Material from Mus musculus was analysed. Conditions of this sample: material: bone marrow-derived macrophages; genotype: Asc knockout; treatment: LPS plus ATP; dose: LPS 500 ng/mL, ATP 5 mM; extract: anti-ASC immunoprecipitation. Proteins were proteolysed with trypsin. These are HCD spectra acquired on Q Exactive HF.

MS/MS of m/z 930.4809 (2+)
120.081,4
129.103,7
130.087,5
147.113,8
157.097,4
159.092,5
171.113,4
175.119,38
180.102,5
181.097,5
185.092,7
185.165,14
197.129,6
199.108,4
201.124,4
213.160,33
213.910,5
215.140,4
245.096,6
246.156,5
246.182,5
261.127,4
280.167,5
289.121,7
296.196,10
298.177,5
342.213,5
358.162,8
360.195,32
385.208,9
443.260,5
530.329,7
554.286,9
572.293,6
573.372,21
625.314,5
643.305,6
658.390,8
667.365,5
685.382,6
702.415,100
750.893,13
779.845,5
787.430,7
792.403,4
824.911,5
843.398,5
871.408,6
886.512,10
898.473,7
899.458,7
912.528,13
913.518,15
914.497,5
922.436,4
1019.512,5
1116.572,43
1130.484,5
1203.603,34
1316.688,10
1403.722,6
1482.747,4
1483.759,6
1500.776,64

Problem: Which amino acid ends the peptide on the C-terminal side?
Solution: Lysine, symbol K.

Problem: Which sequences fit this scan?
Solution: VLM(ox)PSLSPTMEQGNIVK - 0.99

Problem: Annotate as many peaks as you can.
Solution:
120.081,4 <?>
129.103,7 <y1-H2O>
130.087,5 <y1-NH3>
147.113,8 <y1>
157.097,4 <int. PS-CO>
159.092,5 <?>
171.113,4 <int. PT-CO>
175.119,38 <?>
180.102,5 <?>
181.097,5 <int. PT-H2O>
185.092,7 <int. PS>
185.165,14 <a2>
197.129,6 <?>
199.108,4 <int. PT>
201.124,4 <int. SL>
213.160,33 <b2>
213.910,5 <?>
215.140,4 <?>
245.096,6 <int. M(ox)P>
246.156,5 <?>
246.182,5 <y2>
261.127,4 <int. LM(ox)>
280.167,5 <int. PSL-H2O>
289.121,7 <?>
296.196,10 <b3-CH4SO>
298.177,5 <int. PSL>
342.213,5 <?>
358.162,8 <?>
360.195,32 <b3>
385.208,9 <int. PSLS>
443.260,5 <?>
530.329,7 <y5>
554.286,9 <?>
572.293,6 <?>
573.372,21 <?>
625.314,5 <?>
643.305,6 <?>
658.390,8 <y6>
667.365,5 <?>
685.382,6 <?>
702.415,100 <?>
750.893,13 <y14^2>
779.845,5 <?>
787.430,7 <y7>
792.403,4 <?>
824.911,5 <?>
843.398,5 <?>
871.408,6 <?>
886.512,10 <?>
898.473,7 <?>
899.458,7 <?>
912.528,13 <?>
913.518,15 <?>
914.497,5 <?>
922.436,4 <?>
1019.512,5 <y9>
1116.572,43 <y10>
1130.484,5 <?>
1203.603,34 <y11>
1316.688,10 <y12>
1403.722,6 <y13>
1482.747,4 <y14-H2O>
1483.759,6 <y14-NH3>
1500.776,64 <y14>

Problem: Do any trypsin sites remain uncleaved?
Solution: No site was missed.

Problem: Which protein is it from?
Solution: Pyruvate dehydrogenase protein X component, mitochondrial (Pdhx, Q8BKZ9), residues 59 to 75.